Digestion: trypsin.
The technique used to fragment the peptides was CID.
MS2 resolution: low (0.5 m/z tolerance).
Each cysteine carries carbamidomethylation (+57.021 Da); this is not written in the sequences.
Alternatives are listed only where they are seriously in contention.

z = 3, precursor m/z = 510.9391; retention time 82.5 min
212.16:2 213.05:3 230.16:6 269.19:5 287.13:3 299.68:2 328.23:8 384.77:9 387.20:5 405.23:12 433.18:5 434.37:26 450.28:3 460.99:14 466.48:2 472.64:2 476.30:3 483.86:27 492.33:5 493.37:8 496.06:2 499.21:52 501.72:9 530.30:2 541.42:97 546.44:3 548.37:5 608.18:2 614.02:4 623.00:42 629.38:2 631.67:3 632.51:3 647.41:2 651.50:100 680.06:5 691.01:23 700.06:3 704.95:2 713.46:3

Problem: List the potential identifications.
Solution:
  DNGYDVVIGIRPGR, fairly high, 90%
  DNGYDVVIGLRPGR, very low, 5%

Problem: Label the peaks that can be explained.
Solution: 212.16 is b2-H2O; 213.05 is b2-NH3; 230.16 is b2; 269.19 is b3-H2O; 287.13 is b3; 328.23 is y6^2+; 384.77 is y7^2+; 433.18 is b4-NH3; 434.37 is y8^2+; 450.28 is b4; 483.86 is y9^2+; 541.42 is y10^2+; 623.00 is y11^2+; 651.50 is y12^2+

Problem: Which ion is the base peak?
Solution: The ion y12^2+ accounts for m/z 651.50: the last 12 residues (GYDVVIGIRPGR), charge 2+.

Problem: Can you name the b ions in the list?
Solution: b2, b3 and b4.